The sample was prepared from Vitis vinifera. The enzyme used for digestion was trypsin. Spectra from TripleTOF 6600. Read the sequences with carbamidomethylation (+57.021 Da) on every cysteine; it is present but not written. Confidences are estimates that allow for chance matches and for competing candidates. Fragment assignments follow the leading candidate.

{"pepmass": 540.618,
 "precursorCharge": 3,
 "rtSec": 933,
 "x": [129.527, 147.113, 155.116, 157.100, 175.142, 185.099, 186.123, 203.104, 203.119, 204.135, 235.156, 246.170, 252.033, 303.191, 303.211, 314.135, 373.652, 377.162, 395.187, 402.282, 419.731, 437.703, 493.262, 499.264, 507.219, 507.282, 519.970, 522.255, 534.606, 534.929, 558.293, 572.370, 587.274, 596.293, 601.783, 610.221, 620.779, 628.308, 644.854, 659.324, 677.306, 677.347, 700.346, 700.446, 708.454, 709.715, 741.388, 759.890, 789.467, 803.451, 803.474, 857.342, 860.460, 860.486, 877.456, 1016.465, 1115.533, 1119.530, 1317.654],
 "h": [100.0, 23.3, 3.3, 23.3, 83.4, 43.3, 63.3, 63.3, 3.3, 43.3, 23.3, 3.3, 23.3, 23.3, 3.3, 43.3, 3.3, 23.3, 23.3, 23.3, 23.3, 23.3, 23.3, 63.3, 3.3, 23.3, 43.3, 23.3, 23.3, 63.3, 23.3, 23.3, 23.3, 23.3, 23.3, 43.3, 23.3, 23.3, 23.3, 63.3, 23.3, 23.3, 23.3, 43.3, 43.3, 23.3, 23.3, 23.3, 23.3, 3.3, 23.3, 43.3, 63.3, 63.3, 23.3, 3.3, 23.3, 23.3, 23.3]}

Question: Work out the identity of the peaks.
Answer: 147.113 y1; 204.135 y2; 303.211 y3; 402.282 y4; 572.370 y6; 803.451 y9; 860.486 y10; 499.264 y11(2+); 644.854 y13(2+); 759.890 y15(2+); 203.104 b2; 437.703 b8(2+); 1119.530 b11; 1317.654 b13; 659.324 b13(2+); 186.123 y2-H2O; 185.099 b2-H2O; 314.135 b3-H2O; 700.346 b14-NH3(2+); 534.606 precursor-H2O(3+); 534.929 precursor-NH3(3+); 522.255 int TEKY

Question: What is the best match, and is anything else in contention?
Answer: TTEKYHGGSSAVVVGK
How sure: 99%

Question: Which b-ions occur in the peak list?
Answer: b2, b8, b11 and b13.

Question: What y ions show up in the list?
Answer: y1, y2, y3, y4, y6, y9, y10, y11, y13 and y15.